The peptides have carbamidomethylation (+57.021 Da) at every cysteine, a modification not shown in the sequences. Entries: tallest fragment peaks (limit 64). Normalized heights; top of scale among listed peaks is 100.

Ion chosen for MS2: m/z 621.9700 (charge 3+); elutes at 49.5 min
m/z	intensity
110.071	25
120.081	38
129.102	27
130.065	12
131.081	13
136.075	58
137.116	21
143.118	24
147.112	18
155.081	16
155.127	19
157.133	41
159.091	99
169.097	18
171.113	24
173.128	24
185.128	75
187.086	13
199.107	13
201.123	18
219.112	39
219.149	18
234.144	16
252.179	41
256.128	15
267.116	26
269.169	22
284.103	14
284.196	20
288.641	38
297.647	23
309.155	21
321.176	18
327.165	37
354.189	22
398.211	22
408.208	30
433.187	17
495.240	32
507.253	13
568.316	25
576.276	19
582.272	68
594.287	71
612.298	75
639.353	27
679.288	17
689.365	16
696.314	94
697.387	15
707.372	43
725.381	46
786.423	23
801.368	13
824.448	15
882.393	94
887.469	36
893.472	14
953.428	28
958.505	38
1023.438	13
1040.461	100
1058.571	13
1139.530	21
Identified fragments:
129.102: y1-H2O+
147.112: y1+
155.081: b2+
159.091: imm(W)
169.097: internal-AP
171.113: internal-PT-CO
173.128: internal-SL-CO
199.107: internal-PT
201.123: internal-SL
234.144: y2+
256.128: b3+
309.155: b4-H2O+
321.176: y3+
327.165: b4+
408.208: y4+
433.187: y8-NH3++
495.240: y5+
507.253: b6-H2O+
582.272: y6+
594.287: b7-H2O+
612.298: b7+
679.288: y7-NH3+
696.314: y7+
697.387: a8+
707.372: b8-H2O+
725.381: b8+
824.448: b9+
882.393: y8+
893.472: b10-H2O+
953.428: y9+
1023.438: y10-NH3+
1040.461: y10+
1139.530: y11+
Candidate: PGTAPTSLVSAWNSSSSSK (confident, 99%)
Elemental formula: C79H126N22O30
Mass error: -6.9 ppm
Matched intensity: 58%
Cleavages seen: 15 of 18
Species: Homo sapiens
Precursor neutral mass: 1862.888 Da
Order taken from the database: P1-G2, P5-S7

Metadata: The analysed material came from Homo sapiens. The sample: strain: HEK293; material: cells; extract: total proteome; method: SILAC labelling; fraction: 03. Protease used: trypsin. Precursor fragmentation: HCD.